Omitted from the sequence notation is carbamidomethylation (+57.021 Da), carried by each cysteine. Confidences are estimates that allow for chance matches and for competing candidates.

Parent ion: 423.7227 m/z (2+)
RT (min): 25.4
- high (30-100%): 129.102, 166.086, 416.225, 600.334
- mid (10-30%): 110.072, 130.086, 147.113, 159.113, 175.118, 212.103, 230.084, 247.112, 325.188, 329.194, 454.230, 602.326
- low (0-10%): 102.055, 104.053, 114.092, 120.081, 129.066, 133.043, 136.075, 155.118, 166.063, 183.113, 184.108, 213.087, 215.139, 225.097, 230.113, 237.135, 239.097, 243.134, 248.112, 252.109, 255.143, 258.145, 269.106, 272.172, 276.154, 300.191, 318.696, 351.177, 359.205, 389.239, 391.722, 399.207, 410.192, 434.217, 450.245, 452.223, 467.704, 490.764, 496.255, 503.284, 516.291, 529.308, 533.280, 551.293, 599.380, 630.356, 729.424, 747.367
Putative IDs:
* VM[Oxidation]PNIEK, almost certain, 99%
Chemical formula: C36H63N9O12S | Explained intensity: 35% | Bonds covered: 6 of 6 | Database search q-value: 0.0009 | Protein match: Autotaxin (ENPP2, F6YGP1) | Residues: 279-285 | Organism: Macaca mulatta | Precursor neutral mass: 845.431 Da | Order not shown by the fragments: none
Fragment ions: 147.113 y1, 276.154 y2, 389.239 y3, 503.284 y4, 600.334 y5, 747.367 y6, 247.112 b2, 129.102 y1-H2O, 130.086 y1-NH3, 258.145 y2-H2O, 183.113 b2-CH4SO, 391.722 precursor-CH4SO(2+), 325.188 internal-PNI, 454.230 internal-PNIE, 102.055 immonium E, 104.053 immonium M

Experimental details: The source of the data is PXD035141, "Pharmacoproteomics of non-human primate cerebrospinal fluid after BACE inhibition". Source organism: Macaca mulatta. Sample details: material: cerebrospinal fluid. Cleaved with trypsin. Acquisition: HCD on Q Exactive.